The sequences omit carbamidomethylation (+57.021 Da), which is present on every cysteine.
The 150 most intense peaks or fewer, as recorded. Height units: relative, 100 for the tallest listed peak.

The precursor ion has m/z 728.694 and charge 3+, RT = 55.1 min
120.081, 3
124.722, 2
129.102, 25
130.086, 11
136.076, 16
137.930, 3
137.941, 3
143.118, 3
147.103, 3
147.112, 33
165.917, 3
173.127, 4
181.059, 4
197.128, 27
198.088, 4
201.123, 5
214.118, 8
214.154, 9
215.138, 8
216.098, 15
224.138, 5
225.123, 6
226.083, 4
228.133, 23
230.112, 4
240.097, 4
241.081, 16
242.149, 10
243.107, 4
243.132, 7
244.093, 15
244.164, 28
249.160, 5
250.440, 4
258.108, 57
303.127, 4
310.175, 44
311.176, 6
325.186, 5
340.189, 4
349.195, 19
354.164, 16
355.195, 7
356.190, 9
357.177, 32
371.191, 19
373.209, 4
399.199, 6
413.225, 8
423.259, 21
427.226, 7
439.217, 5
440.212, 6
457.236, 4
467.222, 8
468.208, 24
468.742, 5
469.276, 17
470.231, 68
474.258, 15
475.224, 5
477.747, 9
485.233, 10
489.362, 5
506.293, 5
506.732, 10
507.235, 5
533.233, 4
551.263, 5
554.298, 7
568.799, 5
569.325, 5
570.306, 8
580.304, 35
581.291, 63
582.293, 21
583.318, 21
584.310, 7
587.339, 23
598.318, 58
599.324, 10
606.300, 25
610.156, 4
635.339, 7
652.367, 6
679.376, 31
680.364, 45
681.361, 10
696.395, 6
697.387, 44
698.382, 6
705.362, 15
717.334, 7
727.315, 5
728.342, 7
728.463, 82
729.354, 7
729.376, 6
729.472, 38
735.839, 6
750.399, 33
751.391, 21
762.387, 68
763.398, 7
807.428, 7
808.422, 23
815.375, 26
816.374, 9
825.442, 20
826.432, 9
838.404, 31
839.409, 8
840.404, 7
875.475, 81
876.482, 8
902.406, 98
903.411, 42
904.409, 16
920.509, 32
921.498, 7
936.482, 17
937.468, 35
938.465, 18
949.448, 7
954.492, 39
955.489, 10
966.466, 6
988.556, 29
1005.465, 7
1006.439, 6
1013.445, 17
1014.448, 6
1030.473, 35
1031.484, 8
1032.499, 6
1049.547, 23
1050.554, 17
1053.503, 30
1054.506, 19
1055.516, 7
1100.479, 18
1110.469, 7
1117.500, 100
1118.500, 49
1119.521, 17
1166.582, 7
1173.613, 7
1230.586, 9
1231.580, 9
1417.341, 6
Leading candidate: QLENLVQELSQSNM[Oxidation]MLYK
Probability correct: 95%
Modifications: oxidation on M14
Bonds covered: 15 of 17
Source protein: HAUS augmin-like complex subunit 3 (HAUS3, Q68CZ6)
Observed mass: 2183.060 Da
Order taken from the database: Q1-L2, N13-M14
Annotation: 129.102 y1-H2O, 130.086 y1-NH3, 136.076 Y immonium, 147.112 y1, 173.127 int. LS-CO, 198.088 int. SQ-H2O, 201.123 int. LS, 214.154 a2, 215.138 int. LE-CO, 216.098 int. SQ, 224.138 b2-H2O, 225.123 b2-NH3, 226.083 int. EN-H2O, 228.133 int. NL, 230.112 int. QE-CO, 240.097 int. QE-H2O, 242.149 b2, 243.132 int. LE, 244.093 int. EN, 258.108 int. QE, 303.127 int. SQS, 310.175 y2, 311.176 y2+i, 354.164 b3-NH3, 357.177 int. LEN, 371.191 b3, 423.259 y3, 457.236 a4, 467.222 b4-H2O, 468.208 b4-NH3, 485.233 b4, 506.732 y8-H2O²⁺, 507.235 y8-H2O²⁺+i, 554.298 y4, 580.304 b5-H2O, 581.291 b5-NH3, 582.293 b5-NH3+i, 598.318 b5, 599.324 b5+i, 679.376 b6-H2O, 680.364 b6-NH3, 697.387 b6, 807.428 b7-H2O, 808.422 b7-NH3, 815.375 y6, 816.374 y6+i, 825.442 b7, 838.404 y7-CH4SO, 839.409 y7-CH4SO+i, 902.406 y7, 903.411 y7+i, 904.409 y7+2i, 936.482 b8-H2O, 954.492 b8, 955.489 b8+i, 966.466 y8-CH4SO, 1013.445 y8-NH3, 1014.448 y8-NH3+i, 1030.473 y8, 1031.484 y8+i, 1053.503 y9-CH4SO, 1054.506 y9-CH4SO+i, 1055.516 y9-CH4SO+2i, 1100.479 y9-NH3, 1117.500 y9, 1118.500 y9+i, 1166.582 y10-CH4SO, 1230.586 y10, 1231.580 y10+i

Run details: Material from Homo sapiens was analysed. Digestion: trypsin. Spectra were acquired by HCD fragmentation.